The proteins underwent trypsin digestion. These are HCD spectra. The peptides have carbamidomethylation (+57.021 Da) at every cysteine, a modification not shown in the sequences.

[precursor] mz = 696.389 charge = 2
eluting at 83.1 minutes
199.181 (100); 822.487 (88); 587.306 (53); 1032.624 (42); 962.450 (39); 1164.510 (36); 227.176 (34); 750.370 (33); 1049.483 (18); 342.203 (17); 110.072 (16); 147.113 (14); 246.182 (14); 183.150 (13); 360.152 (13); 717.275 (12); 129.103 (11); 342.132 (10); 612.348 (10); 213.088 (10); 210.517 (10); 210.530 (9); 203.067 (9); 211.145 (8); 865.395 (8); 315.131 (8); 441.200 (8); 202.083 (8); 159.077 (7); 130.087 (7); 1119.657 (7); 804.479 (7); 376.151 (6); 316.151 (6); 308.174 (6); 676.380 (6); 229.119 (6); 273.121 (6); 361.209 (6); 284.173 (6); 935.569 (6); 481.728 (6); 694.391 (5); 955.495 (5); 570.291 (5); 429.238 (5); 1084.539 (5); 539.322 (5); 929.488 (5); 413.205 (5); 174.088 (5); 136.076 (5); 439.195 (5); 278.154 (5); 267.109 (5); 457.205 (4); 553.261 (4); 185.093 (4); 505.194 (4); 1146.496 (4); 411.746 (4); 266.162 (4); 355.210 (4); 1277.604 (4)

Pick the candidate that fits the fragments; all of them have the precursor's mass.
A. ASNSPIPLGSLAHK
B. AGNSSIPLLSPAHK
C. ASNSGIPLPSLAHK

Final answer: A, ASNSPIPLGSLAHK. The number of matched b and y ions is 14 for A, 3 for B and 8 for C.

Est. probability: 0.99
Matched peaks: 147.113 y1, 284.173 y2, 355.210 y3, 612.348 y6, 822.487 y8, 411.746 y8(2+), 935.569 y9, 1032.624 y10, 1119.657 y11, 159.077 b2, 273.121 b3, 360.152 b4, 457.205 b5, 570.291 b6, 129.103 y1-H2O, 130.087 y1-NH3, 266.162 y2-H2O, 804.479 y8-H2O, 439.195 b5-H2O, 553.261 b6-NH3, 539.322 int PLGSLA, 110.072 immonium H